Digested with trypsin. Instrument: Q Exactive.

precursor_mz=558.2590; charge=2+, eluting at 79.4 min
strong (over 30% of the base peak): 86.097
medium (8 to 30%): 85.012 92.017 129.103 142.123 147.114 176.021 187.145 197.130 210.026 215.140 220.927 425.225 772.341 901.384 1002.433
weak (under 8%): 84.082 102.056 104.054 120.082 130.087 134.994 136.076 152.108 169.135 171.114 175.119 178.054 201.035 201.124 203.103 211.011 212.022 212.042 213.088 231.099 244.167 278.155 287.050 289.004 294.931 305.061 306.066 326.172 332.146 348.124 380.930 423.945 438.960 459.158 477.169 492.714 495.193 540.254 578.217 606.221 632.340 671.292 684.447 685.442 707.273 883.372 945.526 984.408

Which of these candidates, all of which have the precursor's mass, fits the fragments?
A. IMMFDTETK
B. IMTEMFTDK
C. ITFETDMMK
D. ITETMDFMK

(D)

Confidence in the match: 0.99
Interpreted peaks:
mz,ion
86.10,imm(L/I)
187.15,a2
1002.43,y8
901.38,y7
772.34,y6
215.14,b2
425.23,y3
197.13,b2-H2O
147.11,y1
129.10,y1-H2O
278.16,y2
540.25,y4
231.10,internal TE
883.37,y7-H2O
671.29,y5
84.08,imm(K-NH3)
203.10,internal TE-CO
102.06,imm(E)
348.12,internal TMD
104.05,imm(M)
326.17,b3-H2O
495.19,internal TMDF
492.71,y8-H2O++
120.08,imm(F)
213.09,internal TE-H2O
130.09,y1-NH3
477.17,internal ETMD
332.15,internal TET